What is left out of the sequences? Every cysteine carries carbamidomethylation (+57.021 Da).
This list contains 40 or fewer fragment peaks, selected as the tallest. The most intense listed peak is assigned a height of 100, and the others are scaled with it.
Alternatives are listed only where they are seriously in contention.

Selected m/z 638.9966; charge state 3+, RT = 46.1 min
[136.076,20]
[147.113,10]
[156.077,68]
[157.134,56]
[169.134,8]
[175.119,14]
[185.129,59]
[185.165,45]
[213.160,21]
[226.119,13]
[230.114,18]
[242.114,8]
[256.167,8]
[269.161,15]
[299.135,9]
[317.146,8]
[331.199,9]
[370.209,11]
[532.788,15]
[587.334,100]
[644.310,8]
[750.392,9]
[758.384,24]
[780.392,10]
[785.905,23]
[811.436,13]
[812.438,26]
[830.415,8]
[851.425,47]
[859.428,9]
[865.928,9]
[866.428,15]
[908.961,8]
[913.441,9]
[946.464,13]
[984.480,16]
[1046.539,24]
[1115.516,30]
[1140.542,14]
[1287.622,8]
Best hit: LAATSLAFGHSTPQYTLH (prob. 0.99)
Modified residues: none | Calculated mass: 1913.9636 Da | Intensity explained: 41% | Bonds covered: 10 of 17 | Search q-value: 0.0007 | Precursor neutral mass: 1913.968 Da | Termini: one end was not made by the enzyme | Order not shown by the fragments: L1-A2, T4-A7, G9-H10, P13-Y15
Marked peaks: imm(Y) (136.076), y1 (156.077), a2 (157.134), b2 (185.129), b3 (256.167), y2 (269.161), y3 (370.209), y11(2+) (644.310), y6 (758.384), y15(2+) (830.415), y7 (859.428), y16(2+) (865.928), y16(2+) 13C (866.428), y8 (946.464), y10 (1140.542), y11 (1287.622)

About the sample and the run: The proteins had been digested by trypsin. The fragments were produced by HCD.